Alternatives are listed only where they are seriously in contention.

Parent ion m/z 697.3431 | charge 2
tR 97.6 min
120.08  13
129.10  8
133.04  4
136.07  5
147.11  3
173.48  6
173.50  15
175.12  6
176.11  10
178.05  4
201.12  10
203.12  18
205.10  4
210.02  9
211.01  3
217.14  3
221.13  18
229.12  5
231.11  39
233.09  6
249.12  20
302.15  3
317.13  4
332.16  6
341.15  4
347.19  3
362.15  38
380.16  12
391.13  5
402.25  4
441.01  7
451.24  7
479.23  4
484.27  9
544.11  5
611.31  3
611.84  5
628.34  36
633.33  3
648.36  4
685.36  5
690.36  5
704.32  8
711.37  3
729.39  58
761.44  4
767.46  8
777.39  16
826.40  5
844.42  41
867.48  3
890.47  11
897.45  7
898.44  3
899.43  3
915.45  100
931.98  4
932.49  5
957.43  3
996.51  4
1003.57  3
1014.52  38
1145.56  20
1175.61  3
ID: FTMVADTPENLR - 99%
Modified residues: none; Theoretical neutral mass: 1392.6708 Da; Error: +0.6 ppm; Share of listed intensity explained: 67%; Bonds covered: 8 of 11; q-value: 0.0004; From protein: LIM and SH3 domain protein 1 (Lasp1, Q61792); Residues: 62-73; Precursor neutral mass: 1392.672 Da; Cleavage: one end was not made by the enzyme; Residues whose order the peaks leave open: F1-T2, P8-E9, N10-L11
Fragment assignments: 175.12 [y1 +R] | 402.25 [y3 +NL] | 628.34 [y5 +PE] | 729.39 [y6 +T] | 844.42 [y7 +D] | 915.45 [y8 +A] | 1014.52 [y9 +V] | 1145.56 [y10 +M] | 249.12 [b2 +FT] | 380.16 [b3 +M] | 479.23 [b4 +V] | 611.31 [y5-NH3] | 826.40 [y7-H2O] | 897.45 [y8-H2O] | 996.51 [y9-H2O] | 231.11 [b2-H2O] | 362.15 [b3-H2O] | 221.13 [a2] | 451.24 [a4] | 233.09 [TM internal] | 302.15 [MVA internal] | 332.16 [TMV internal] | 341.15 [PEN internal] | 120.08 [imm F]

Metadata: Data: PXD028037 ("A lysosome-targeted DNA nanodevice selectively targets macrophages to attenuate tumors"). Sample species: Mus musculus. Enzymatic digestion was performed using trypsin. Precursors were fragmented using HCD; instrument: Orbitrap Fusion Lumos.